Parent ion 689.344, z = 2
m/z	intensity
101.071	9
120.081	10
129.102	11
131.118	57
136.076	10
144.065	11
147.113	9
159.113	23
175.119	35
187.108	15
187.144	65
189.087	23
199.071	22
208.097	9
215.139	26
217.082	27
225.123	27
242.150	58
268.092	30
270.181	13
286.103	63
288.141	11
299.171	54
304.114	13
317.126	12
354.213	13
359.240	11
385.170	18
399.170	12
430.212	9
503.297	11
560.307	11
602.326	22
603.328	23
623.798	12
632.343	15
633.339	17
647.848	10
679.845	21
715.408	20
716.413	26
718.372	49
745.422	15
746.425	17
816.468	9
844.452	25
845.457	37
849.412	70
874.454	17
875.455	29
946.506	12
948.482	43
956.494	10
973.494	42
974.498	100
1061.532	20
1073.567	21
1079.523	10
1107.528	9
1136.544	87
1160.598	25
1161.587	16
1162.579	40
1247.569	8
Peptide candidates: {"LQGMVMGTNDLAK": "99%"}
Mods: none
Theoretical neutral mass: 1376.6792 Da
Bond coverage: 7 of 12
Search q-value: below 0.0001
Source protein: Citryl-CoA lyase (Pden_0563, A1AZI1)
Residues: 134-146
Precursor neutral mass: 1376.673 Da
Peak labels:
147.113  y1+ +K
560.307  y5+
718.372  y7+ +GT
849.412  y8+ +M
948.482  y9+ +V
1079.523  y10+ +M
1136.544  y11+ +G
242.150  b2+ +LQ
299.171  b3+ +G
430.212  b4+ +M
129.102  y1-H2O+
1247.569  y12-NH3+
623.798  y12-H2O++
225.123  b2-NH3+
317.126  internal QGM
101.071  immonium Q
Another precursor seems to contribute: DTSVEEINEAIR, charge 2, m/z 688.34; its peaks: y1+ 175.119, b2+ 217.082, b3+ 304.114, y3+ 359.240, y5+ 602.326, y6+ 715.408, y7+ 844.452, y8+ 973.494

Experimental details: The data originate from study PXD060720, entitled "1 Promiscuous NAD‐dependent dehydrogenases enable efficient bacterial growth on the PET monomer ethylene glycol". The sample is from Paracoccus denitrificans SD1. Sample conditions: material: cells. Digestion of the proteins employed trypsin. MS2 spectra: HCD, acquired on Orbitrap Exploris 480.